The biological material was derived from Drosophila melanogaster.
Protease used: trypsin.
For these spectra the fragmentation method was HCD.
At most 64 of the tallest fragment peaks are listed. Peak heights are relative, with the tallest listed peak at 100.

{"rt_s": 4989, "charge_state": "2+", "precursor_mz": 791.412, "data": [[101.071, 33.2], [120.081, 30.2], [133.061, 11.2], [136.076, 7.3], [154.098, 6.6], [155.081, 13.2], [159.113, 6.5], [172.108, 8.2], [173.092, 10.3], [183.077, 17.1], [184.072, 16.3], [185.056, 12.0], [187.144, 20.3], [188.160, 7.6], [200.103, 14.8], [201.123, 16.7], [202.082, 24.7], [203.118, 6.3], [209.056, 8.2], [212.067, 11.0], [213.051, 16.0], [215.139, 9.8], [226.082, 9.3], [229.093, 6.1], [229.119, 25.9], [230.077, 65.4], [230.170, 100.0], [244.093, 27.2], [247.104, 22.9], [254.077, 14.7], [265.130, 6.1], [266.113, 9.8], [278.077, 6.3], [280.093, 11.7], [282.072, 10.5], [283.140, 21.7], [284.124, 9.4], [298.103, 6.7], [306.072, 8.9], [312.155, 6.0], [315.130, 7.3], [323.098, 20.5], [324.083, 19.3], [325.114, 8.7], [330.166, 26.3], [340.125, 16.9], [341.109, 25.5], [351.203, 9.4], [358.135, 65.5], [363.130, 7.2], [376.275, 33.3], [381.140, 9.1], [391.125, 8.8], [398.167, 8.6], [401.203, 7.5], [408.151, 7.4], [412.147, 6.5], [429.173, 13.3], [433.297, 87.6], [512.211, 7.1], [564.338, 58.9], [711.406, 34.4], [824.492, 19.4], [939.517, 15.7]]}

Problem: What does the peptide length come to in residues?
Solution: Residue count: 12.

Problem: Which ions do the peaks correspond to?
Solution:
| m/z | ion |
|---|---|
| 101.071 | imm Q |
| 120.081 | imm F |
| 155.081 | int AT-H2O |
| 172.108 | int QA-CO |
| 173.092 | int AT |
| 187.144 | int TI-CO |
| 200.103 | int QA |
| 201.123 | int ID-CO |
| 202.082 | a2 |
| 212.067 | b2-H2O |
| 213.051 | b2-NH3 |
| 215.139 | int TI |
| 229.119 | int ID |
| 230.077 | b2 |
| 230.170 | intact tag |
| 244.093 | int DQ |
| 312.155 | int TID-H2O |
| 315.130 | int DQA |
| 330.166 | int TID |
| 340.125 | b3-H2O |
| 341.109 | b3-NH3 |
| 358.135 | b3 |
| 376.275 | y1 |
| 401.203 | int ATID |
| 412.147 | b4-NH3 |
| 429.173 | b4 |
| 433.297 | y2 |
| 512.211 | b5-H2O |
| 564.338 | y3 |
| 711.406 | y4 |
| 824.492 | y5 |
| 939.517 | y6 |

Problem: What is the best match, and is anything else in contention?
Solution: NDQATIDLFMGK[TMT6plex] (99%)

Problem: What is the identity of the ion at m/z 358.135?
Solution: The identity of the m/z 358.135 peak is b3: the first 3 residues (NDQ), charge 1+.

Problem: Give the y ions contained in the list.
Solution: y1, y2, y3, y4, y5 and y6.

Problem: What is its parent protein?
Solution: Chromatin assembly factor 1, p180 subunit (Caf1-180, Q9W3D1), residues 290 to 301.

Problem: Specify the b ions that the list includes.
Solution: b2, b3 and b4.